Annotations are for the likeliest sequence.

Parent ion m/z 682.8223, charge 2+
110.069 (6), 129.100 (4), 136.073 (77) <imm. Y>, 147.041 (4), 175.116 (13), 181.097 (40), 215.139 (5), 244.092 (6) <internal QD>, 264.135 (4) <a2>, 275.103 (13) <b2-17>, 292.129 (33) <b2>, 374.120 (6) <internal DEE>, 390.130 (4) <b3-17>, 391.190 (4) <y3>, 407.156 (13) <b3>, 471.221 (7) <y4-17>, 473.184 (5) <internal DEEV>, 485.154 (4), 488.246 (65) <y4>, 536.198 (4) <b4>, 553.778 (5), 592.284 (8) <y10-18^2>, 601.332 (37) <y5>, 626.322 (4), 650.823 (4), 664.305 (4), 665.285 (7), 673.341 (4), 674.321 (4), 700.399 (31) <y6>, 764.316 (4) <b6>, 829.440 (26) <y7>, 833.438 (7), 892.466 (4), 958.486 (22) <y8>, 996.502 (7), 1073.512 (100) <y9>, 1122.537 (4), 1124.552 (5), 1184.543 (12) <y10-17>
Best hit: YQDEEVLPSER
Assignment confidence: 99%
PTMs: none | Error: +3.3 ppm | Intensity explained: 78% | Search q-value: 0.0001 | Species: Rattus norvegicus | Order taken from the database: Y1-Q2, S9-R11

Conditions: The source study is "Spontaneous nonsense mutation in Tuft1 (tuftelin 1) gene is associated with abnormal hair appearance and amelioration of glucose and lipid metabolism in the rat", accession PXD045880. The sample material stems from Rattus norvegicus. Proteins were digested with trypsin. The peptide ions were fragmented by HCD; the mass spectrometer was Orbitrap Exploris 480.